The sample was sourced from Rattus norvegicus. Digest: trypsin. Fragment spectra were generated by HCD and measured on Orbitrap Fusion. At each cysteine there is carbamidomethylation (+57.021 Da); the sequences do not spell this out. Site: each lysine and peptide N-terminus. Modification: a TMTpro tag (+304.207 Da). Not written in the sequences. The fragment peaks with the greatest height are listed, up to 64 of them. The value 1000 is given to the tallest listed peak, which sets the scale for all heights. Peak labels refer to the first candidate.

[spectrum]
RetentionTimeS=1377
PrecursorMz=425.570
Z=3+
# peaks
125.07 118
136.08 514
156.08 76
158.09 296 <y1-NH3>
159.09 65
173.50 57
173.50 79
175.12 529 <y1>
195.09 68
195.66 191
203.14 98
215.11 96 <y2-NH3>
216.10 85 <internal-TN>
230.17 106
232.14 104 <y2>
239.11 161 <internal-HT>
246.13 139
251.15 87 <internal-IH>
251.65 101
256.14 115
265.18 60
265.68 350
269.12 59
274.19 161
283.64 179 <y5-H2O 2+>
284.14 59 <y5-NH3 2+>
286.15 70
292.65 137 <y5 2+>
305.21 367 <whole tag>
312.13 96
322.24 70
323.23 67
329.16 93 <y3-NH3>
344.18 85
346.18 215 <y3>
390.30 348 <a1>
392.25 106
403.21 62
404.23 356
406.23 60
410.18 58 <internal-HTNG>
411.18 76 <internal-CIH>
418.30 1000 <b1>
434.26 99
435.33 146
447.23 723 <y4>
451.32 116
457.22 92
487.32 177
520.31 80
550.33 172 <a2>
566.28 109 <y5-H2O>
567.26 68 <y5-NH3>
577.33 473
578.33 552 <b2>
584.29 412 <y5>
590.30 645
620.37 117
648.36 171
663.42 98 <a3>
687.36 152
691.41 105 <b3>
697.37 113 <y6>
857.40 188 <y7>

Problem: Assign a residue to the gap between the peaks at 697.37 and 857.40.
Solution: gap=160.03; residue=cysteine (C) with carbamidomethylation; residue mass=160.03

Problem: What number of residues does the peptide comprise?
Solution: 8 residues.

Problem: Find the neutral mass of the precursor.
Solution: By the relation M = (m/z − 1.00728) × 3, M is 1273.688 Da.

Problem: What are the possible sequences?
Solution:
* ICIHTNGR	0.99

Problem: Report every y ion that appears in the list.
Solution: y1, y2, y3, y4, y5, y6 and y7.

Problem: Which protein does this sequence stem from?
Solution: Cathepsin B (Ctsb, P00787), residues 121 to 128 (other genes whose proteins hold it: 1).

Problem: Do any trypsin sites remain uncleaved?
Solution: None.

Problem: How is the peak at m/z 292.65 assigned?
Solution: Assignment for m/z 292.65: y5 2+, i.e. the last 5 residues (HTNGR), charge 2+.